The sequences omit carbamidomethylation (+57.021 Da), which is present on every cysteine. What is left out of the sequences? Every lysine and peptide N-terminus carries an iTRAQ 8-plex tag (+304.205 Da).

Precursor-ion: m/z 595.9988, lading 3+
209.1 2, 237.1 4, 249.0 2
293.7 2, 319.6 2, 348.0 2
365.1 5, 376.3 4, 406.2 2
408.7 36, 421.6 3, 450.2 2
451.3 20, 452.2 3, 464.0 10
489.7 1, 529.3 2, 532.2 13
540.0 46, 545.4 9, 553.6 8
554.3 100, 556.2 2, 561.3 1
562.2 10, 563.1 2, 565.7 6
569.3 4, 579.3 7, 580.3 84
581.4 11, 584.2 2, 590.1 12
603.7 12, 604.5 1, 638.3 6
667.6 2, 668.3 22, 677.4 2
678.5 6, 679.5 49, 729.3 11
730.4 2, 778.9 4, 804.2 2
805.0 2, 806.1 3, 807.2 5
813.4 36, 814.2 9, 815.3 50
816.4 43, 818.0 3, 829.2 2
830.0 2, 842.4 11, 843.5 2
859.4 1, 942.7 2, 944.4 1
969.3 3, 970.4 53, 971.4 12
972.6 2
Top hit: TYCLQHVEK
Est. probability: 99%
Modifications: only the fixed ones
Molecular formula: C65[13C]14H128N20[15N]2O22S
Monoisotopic mass: 1784.9705 Da
Precursor mass error: +2.3 ppm
Protein: Phosphomannomutase (SEC53, P07283)
Position in protein: 197-205
Protein's organism: Saccharomyces cerevisiae
Order not fixed by the main ion series: none
Fragment matches:
406.2  b1
408.7  y4++
421.6  b4++
451.3  y1
452.2  y1 M+1
464.0  y5-H2O++
545.4  b6-H2O++
554.3  b6++
562.2  y2-H2O
563.1  y2-H2O M+1
569.3  b2
580.3  y2
581.4  y2 M+1
590.1  precursor-H2O+++
603.7  b7++
668.3  b8++
679.5  y3
729.3  b3
730.4  b3 M+1
842.4  b4
843.5  b4 M+1
970.4  b5
971.4  b5 M+1

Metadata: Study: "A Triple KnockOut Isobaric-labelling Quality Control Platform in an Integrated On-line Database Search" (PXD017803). The sample originates from Saccharomyces cerevisiae. Digestion was done with trypsin. Fragmentation used: CID. MS2 resolution: low (0.5 m/z tolerance).